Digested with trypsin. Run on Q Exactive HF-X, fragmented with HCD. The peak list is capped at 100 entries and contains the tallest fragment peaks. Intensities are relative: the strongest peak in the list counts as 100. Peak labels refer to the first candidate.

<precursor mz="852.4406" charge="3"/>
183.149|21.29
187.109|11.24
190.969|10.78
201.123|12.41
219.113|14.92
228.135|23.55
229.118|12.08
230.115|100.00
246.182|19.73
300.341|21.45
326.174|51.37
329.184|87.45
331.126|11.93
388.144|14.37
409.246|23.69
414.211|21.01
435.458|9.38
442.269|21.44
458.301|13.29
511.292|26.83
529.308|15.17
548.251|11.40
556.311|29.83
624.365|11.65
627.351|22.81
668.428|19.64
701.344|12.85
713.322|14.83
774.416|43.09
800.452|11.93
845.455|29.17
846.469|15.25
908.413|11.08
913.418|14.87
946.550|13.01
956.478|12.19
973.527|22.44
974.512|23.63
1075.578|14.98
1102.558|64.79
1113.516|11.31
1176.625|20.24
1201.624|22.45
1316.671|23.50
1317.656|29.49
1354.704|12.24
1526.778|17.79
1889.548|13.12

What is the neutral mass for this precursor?
Neutral mass: 2554.300 Da; formula: (m/z − 1.00728) × 3.

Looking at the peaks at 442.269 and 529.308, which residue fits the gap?
Gap: 87.039 | Match: serine (S) | Residue mass: 87.032

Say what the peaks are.
246.182 -> y(2)+ | 409.246 -> y(3)+ | 556.311 -> y(4)+ | 627.351 -> y(5)+ | 774.416 -> y(6)+ | 845.455 -> y(7)+ | 973.527 -> y(8)+ | 1102.558 -> y(9)+ | 1201.624 -> y(10)+ | 1316.671 -> y(11)+ | 1526.778 -> y(13)+ | 230.115 -> b(2)+ | 329.184 -> b(3)+ | 442.269 -> b(4)+ | 529.308 -> b(5)+ | 800.452 -> b(8)+ | 1354.704 -> b(13)+ | 956.478 -> y(8)-NH3+ | 511.292 -> b(5)-H2O+ | 624.365 -> b(6)-H2O+ | 201.123 -> internal-IS | 219.113 -> internal-AF | 228.135 -> internal-QV | 229.118 -> internal-LD | 326.174 -> internal-DPL | 331.126 -> internal-TND | 388.144 -> internal-GTND

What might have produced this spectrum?
TQVISLGTNDPLDVEQAFAFYVK (0.99)